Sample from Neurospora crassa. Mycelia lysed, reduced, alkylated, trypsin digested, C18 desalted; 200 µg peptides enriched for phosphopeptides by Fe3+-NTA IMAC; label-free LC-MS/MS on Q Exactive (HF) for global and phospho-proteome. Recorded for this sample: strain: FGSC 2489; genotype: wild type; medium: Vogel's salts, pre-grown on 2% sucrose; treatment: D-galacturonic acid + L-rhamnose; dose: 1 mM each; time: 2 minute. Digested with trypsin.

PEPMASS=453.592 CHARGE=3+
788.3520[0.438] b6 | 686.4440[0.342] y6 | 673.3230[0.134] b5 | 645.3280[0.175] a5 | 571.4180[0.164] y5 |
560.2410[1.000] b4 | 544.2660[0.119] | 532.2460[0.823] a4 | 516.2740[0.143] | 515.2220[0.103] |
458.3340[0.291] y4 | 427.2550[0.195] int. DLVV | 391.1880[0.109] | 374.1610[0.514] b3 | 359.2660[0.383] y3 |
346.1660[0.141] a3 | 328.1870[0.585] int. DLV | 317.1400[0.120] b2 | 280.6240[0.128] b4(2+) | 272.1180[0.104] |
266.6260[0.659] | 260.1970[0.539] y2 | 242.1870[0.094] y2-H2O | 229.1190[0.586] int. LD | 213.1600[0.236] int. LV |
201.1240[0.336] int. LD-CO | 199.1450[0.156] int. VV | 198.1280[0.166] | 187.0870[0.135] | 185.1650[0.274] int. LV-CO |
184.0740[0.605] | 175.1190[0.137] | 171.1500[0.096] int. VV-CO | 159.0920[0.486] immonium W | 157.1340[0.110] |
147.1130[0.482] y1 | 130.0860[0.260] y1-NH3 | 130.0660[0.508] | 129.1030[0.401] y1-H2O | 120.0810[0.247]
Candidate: RC(cam)GWLDLVVLK (confidence 0.99)
Bonds covered: 9 of 10; Organism: Neurospora crassa; Residues whose order the peaks leave open: R1-C2